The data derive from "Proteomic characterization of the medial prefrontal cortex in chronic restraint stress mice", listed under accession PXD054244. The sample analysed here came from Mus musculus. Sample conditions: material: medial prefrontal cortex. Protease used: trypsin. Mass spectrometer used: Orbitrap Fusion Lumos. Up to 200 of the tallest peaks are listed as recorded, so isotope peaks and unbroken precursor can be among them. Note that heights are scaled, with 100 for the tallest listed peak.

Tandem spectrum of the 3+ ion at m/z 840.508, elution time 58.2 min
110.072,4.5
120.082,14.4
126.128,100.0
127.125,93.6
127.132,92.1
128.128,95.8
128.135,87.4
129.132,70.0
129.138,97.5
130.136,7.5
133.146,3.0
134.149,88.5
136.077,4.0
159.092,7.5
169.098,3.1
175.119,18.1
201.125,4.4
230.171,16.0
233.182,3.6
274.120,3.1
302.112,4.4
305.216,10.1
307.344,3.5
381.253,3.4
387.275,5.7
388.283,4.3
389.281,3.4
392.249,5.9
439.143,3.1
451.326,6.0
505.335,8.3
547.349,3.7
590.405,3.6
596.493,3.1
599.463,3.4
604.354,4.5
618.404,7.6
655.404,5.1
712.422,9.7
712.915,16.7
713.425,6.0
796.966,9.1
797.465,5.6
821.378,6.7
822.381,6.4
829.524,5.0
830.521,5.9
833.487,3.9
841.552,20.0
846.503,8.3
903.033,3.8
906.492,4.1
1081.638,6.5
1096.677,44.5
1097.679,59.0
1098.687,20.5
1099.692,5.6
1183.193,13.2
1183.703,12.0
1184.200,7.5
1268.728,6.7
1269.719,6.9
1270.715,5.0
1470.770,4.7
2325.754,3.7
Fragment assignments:
126.128  reporter
127.125  reporter
127.132  reporter
128.128  reporter
128.135  reporter
129.132  reporter
129.138  reporter
130.136  reporter
133.146  reporter
134.149  reporter
175.119  y1
305.216  cleaved tag
381.253  PAVL internal
387.275  y3
392.249  b1
505.335  b2
712.422  b7^2+
829.524  y7
1096.677  y10
1097.679  y10 isotope
1098.687  y10 2nd isotope
1099.692  y10 3rd isotope
Suggested sequence: (+304.21)-SLLK(+304.21)EEDPAVLISEVLR (0.90)
PTMs: a TMTpro tag on the N-terminus and a TMTpro tag on K4 | Elemental formula: C101[13C]14H197N23[15N]4O34 | Calculated monoisotopic mass: 2518.4867 Da | Matched intensity: 77% | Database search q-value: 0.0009 | From protein: Mitochondrial fission regulator 1-like (Mtfr1l, Q9CWE0) | Residues: 258-274 | Neutral mass: 2518.502 Da | Order taken from the database: L3-D7, P8-V10, L11-E14, V15-L16